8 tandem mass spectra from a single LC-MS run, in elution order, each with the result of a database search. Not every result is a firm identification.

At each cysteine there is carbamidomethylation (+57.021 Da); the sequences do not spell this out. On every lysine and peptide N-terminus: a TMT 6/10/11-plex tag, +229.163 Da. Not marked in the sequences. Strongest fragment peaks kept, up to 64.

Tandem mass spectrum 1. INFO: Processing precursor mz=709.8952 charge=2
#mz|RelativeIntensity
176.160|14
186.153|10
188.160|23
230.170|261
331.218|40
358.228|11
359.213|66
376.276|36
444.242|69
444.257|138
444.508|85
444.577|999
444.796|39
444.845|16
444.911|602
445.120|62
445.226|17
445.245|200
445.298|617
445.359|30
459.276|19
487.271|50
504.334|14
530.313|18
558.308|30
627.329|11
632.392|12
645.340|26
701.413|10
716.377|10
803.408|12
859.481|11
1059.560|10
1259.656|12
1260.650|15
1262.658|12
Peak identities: none made
Possible identities: unassigned

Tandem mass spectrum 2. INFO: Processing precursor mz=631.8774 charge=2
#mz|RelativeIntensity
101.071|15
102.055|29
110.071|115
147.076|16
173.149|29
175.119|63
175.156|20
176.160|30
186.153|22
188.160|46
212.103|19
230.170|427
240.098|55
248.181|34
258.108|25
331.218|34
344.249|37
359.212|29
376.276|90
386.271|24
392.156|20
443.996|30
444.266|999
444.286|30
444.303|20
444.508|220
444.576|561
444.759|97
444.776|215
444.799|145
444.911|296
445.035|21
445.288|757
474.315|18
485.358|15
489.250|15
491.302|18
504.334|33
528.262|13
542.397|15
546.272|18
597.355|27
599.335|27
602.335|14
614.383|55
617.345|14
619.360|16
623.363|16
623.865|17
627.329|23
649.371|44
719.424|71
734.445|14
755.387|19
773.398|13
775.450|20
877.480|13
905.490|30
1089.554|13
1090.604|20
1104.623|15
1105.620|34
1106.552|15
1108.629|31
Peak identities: none made
Possible identities: unidentified

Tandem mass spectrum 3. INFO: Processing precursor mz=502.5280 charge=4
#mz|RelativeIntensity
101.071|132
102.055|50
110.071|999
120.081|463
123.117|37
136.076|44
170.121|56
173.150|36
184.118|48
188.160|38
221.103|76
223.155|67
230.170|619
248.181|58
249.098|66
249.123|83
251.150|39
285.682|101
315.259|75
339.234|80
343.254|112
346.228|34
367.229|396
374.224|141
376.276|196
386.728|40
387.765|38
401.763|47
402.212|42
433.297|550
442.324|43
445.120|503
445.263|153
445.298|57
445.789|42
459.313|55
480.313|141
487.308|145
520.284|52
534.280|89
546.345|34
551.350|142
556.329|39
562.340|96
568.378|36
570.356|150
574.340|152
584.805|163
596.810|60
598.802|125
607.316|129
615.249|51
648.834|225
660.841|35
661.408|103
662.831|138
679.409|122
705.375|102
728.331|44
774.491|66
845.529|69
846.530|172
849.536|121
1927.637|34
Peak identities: y1 +K = 376.276, y2 +G = 433.297, y3 +H = 570.356, y3++ = 285.682, y8++ = 596.810, y9++ +Q = 660.841, b2 +GS = 374.224, b3 +I = 487.308, b4 +S = 574.340, b4-H2O = 556.329, a2 = 346.228, a3 = 459.313, a4 = 546.345, imm. Q = 101.071, imm. E = 102.055, imm. H = 110.071, cleaved tag = 230.170
Possible identities: {"GSISIQTEEQIHGK plus a sodium ion in place of a proton (+21.982 Da), site not determined": "probable"}

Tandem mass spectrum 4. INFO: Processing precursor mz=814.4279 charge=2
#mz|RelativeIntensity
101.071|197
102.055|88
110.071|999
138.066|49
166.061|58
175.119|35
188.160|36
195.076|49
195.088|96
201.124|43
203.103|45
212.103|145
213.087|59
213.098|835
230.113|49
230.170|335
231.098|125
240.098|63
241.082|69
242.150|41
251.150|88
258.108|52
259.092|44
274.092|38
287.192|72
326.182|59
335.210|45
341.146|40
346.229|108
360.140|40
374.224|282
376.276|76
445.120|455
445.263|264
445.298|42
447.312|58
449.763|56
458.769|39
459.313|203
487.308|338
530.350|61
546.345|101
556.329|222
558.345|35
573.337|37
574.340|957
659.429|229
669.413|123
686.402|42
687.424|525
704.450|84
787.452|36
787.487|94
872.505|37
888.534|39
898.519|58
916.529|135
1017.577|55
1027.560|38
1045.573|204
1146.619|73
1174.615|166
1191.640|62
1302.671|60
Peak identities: y2 +HG = 213.098, y3 +I = 326.182, b1 +G = 287.192, b2 +S = 374.224, b3 +I = 487.308, b4 +S = 574.340, b5 +I = 687.424, b7 +QT = 916.529, b8 +E = 1045.573, b9 +E = 1174.615, b10 +Q = 1302.671, y2-H2O = 195.088, b4-H2O = 556.329, b5-H2O = 669.413, b7-H2O = 898.519, b8-H2O = 1027.560, a2 = 346.229, a3 = 459.313, a4 = 546.345, a5 = 659.429, a7 = 888.534, a8 = 1017.577, a9 = 1146.619, int(SI) = 201.124, int(TE-CO) = 203.103, int(QT-H2O) = 212.103, int(TE-H2O) = 213.087, int(QT) = 230.113, int(TE) = 231.098, int(EQ-H2O) = 240.098, int(EE-H2O) = 241.082, int(IQ) = 242.150, int(IH) = 251.150, int(EQ) = 258.108, int(EE) = 259.092, int(TEE) = 360.140, imm. Q = 101.071, imm. E = 102.055, imm. H = 110.071, cleaved tag = 230.170
Possible identities: {"GSISIQTEEQIHG": "confident"}

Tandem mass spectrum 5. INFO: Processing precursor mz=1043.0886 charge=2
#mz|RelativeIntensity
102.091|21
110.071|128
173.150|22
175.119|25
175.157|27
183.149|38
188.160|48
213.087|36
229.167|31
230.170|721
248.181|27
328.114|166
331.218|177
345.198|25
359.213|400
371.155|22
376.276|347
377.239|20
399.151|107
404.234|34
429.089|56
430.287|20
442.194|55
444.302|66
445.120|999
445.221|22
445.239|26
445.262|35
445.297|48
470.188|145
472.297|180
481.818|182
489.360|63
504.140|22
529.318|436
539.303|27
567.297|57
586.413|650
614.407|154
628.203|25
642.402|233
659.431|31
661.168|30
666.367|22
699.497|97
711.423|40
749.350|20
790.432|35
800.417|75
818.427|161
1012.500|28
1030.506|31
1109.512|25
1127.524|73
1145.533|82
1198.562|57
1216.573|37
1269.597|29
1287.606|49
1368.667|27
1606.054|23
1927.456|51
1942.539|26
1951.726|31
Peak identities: y1 +K = 376.276, y2 +I = 489.360, y3 +P = 586.413, y4 +I = 699.497, b1 +E = 359.213, b2 +L = 472.297, b3 +G = 529.318, b4 +I = 642.402, b7 +CP[Oxidation]D = 1030.506, b8 +D = 1145.533, b9 +A = 1216.573, b10 +A = 1287.606, b7-H2O = 1012.500, b8-H2O = 1127.524, b9-H2O = 1198.562, b10-H2O = 1269.597, b11-H2O = 1368.667, a1 = 331.218, a2 = 444.302, a4 = 614.407, int(CP[Oxidation]DD) = 504.140, cleaved tag = 230.170
Possible identities: {"ELGICP[Oxidation]DDAAVIPIK": "possible"}

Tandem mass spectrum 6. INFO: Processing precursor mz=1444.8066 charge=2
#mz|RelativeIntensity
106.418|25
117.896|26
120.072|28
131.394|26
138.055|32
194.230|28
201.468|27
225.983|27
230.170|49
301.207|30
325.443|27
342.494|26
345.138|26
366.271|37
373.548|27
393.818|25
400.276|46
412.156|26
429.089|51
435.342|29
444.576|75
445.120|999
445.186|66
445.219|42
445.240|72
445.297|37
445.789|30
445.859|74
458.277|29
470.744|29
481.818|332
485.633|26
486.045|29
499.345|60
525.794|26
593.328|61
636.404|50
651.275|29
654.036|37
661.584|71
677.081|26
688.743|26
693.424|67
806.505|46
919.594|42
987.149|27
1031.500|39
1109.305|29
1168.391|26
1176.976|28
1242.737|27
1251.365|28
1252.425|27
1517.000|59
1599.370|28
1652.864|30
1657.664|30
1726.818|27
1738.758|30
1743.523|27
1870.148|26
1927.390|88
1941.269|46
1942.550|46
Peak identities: y3 +GCK = 593.328, y7 = 1031.500, b1 +A = 301.207, b2 +V = 400.276, b3 +V = 499.345, b4 +H = 636.404, b5 +G = 693.424, b6 +I = 806.505, b7 +L = 919.594, cleaved tag = 230.170
Possible identities: {"AVVHGILMGVPVPFPIPEPDGCK at M+1": "probable"}

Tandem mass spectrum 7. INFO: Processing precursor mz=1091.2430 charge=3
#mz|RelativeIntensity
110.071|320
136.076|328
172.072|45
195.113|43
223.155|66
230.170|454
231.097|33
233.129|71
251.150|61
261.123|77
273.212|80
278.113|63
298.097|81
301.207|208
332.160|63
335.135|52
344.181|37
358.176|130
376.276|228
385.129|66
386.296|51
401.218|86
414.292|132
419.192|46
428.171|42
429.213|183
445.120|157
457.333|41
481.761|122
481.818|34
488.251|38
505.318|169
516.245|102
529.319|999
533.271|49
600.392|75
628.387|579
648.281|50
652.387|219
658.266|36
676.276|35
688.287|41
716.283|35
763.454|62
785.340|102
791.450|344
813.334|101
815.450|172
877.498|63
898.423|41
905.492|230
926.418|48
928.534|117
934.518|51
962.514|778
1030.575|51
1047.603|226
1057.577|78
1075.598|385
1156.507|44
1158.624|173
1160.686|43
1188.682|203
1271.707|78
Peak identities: y1 +K = 376.276, y2 +E = 505.318, y3 +F = 652.387, y4 +Y = 815.450, y5 +L = 928.534, y6 +E = 1057.577, y7 +T = 1158.624, y8 +L = 1271.707, b1 +A = 301.207, b2 +L = 414.292, b3 +D = 529.319, b4 +V = 628.387, b5 +Y = 791.450, b6 +N = 905.492, b7 +G = 962.514, b8 +L = 1075.598, b9 +L = 1188.682, a1 = 273.212, a2 = 386.296, a4 = 600.392, a5 = 763.454, a6 = 877.498, a7 = 934.518, a8 = 1047.603, a9 = 1160.686, int(NG) = 172.072, int(PP) = 195.113, int(HL-CO) = 223.155, int(TE) = 231.097, int(PY-CO) = 233.129, int(HL) = 251.150, int(PY) = 261.123, int(YN) = 278.113, int(CH) = 298.097, int(PYA) = 332.160, int(YNG) = 335.135, int(LTE) = 344.181, int(PPY) = 358.176, int(SCH) = 385.129, int(PYAS) = 419.192, int(PPYA) = 429.213, int(PPYAS) = 516.245, int(PPYASC) = 676.276, int(PYASCH) = 716.283, imm. H = 110.071, imm. Y = 136.076, cleaved tag = 230.170
Possible identities: {"ALDVYNGLLPPYASCHLTELYFEK": "confident"}

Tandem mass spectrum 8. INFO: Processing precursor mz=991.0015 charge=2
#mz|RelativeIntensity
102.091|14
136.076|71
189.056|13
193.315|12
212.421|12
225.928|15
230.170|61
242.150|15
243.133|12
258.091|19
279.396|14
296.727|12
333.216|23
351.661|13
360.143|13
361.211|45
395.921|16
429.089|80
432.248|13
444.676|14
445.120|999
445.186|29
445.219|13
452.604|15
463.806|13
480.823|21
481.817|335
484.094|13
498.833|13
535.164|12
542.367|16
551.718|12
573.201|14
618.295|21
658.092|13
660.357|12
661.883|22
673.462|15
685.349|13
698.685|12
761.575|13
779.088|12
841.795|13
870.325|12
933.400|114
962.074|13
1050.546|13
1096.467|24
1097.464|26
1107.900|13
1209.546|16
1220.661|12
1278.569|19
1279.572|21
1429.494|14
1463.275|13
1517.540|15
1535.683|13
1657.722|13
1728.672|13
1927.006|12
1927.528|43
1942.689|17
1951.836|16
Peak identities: b1 +M = 361.211, b3 +PC = 618.295, b6 +AED = 933.400, b7 +Y = 1096.467, b8 +L = 1209.546, y2-H2O = 242.150, y2-NH3 = 243.133, b9-H2O = 1278.569, a1 = 333.216, imm. Y = 136.076, cleaved tag = 230.170, b7 isotope = 1097.464, b9-H2O isotope = 1279.572
Possible identities: {"MPCAEDYLSVVLNQL": "likely"}

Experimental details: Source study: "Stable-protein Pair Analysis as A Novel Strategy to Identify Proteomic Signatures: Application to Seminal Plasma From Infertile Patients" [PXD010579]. The sample under study is from Homo sapiens. Cleaved with trypsin. Measured on LTQ Orbitrap Velos (HCD).